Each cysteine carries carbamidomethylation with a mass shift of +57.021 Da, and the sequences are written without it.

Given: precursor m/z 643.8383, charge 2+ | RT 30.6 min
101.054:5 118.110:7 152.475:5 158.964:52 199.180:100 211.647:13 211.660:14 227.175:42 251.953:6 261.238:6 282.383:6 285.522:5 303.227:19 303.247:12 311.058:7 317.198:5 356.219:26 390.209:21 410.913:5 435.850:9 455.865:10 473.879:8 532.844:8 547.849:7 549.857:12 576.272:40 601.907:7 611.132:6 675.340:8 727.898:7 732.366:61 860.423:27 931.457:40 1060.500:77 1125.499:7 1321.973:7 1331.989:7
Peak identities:
390.209	y3 +SQR
576.272	y5 +AD
675.340	y6 +V
732.366	y7 +G
860.423	y8 +Q
931.457	y9 +A
1060.500	y10 +E
227.175	b2 +II
356.219	b3 +E
199.180	a2
Match: IIEAQGVADSQR
Match probability: 0.99
Modifications: none | Chemical formula: C53H91N17O20 | Source protein: Slr1768 protein (slr1768, P73049)

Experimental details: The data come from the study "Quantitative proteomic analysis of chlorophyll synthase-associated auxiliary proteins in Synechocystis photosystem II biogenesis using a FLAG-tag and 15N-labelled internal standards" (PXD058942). Source species: Synechocystis sp. PCC 6803. Conditions of this sample: strain: FLAG-ChlG/ΔchlG/ΔhliC; genotype: FLAG-tagged ChlG, chlG deletion, hliC knockout; material: thylakoid membranes; treatment: high light (300 µmol photons m-2 s-1); time: 2 h high light; medium: BG11; extract: anti-FLAG pulldown of FLAG-ChlG complexes. The proteins had been digested by trypsin. Mass spectrometer: Q Exactive HF.